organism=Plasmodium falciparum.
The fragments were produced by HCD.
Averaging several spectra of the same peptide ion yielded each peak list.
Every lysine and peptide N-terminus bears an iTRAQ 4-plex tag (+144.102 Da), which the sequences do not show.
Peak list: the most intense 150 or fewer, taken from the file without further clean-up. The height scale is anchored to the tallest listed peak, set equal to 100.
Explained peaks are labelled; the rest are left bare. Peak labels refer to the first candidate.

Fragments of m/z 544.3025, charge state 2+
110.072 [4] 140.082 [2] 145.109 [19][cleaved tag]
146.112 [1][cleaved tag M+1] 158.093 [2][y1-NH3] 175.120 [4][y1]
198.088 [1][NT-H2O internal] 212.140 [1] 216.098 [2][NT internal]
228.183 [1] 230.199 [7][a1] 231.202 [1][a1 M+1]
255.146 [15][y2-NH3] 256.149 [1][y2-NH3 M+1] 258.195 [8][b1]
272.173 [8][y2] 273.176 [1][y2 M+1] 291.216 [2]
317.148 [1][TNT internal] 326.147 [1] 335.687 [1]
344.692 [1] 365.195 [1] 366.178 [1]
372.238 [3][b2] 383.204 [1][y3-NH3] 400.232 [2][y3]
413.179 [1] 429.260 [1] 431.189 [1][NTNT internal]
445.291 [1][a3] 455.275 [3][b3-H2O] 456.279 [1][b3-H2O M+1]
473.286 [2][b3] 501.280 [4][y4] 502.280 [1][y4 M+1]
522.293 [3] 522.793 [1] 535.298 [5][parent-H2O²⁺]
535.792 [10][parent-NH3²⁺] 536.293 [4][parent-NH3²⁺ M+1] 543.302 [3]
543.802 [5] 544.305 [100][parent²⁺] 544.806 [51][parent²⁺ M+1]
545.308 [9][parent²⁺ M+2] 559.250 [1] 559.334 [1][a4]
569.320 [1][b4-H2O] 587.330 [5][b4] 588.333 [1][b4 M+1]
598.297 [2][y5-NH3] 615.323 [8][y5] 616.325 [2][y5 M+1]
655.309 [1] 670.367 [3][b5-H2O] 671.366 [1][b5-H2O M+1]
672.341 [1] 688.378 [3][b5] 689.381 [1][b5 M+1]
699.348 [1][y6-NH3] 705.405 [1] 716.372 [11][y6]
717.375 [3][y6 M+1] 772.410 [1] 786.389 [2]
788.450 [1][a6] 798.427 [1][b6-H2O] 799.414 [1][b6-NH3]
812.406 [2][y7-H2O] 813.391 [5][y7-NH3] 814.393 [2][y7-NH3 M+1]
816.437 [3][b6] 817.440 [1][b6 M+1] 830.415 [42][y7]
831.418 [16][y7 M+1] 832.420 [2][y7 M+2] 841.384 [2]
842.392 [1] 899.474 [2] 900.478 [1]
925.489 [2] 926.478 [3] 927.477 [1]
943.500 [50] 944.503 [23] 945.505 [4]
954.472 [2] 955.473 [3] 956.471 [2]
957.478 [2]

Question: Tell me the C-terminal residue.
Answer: Arginine, written R.

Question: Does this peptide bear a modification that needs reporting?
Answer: No modifications to list.

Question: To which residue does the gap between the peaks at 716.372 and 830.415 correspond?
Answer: gap=114.043; residue=asparagine (N); residue mass=114.043

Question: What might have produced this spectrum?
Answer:
#1 LNTNTQPR [0.99]